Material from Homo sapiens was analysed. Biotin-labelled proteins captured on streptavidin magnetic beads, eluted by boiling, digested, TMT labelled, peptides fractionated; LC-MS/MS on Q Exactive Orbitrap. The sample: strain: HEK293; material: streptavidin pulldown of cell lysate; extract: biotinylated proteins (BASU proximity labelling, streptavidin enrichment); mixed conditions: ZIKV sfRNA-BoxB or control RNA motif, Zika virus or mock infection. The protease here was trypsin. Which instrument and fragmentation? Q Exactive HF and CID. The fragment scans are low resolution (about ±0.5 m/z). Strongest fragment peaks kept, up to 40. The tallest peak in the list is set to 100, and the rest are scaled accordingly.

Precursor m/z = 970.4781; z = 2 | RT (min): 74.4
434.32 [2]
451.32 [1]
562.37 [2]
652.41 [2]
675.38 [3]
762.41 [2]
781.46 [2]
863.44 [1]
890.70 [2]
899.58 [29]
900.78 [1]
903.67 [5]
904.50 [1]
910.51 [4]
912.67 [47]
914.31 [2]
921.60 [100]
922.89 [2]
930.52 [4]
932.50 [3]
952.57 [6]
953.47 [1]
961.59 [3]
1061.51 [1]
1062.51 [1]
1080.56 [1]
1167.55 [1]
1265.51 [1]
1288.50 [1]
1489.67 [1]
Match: [+304.2071]-EQLSTS[+79.9663]EENSK[+304.2071]
Posterior probability: 95%
Alternatives: none in contention
Modified residues: a TMTpro tag on the N-terminus, phosphorylation on S6 and a TMTpro tag on K11
Mass error: -0.8 ppm
Intensity explained: 54%
Protein match: Alpha-S2-casein (CSN1S2, P02663)
Protein positions: 141-151
Taxon: Bos taurus
Precursor neutral mass: 1938.942 Da
Ion assignments: y1 = 451.32, y3 = 652.41, y4 = 781.46, y5 = 910.51, b2 = 562.37, b3 = 675.38, b4 = 762.41, b5 = 863.44, y7-H3PO4 = 1080.56, y8-H3PO4 = 1167.55, b6-H3PO4 = 932.50, b7-H3PO4 = 1061.51, parent-H3PO4^2 = 921.60, parent-H2O^2 = 961.59, b7-H3PO4+i = 1062.51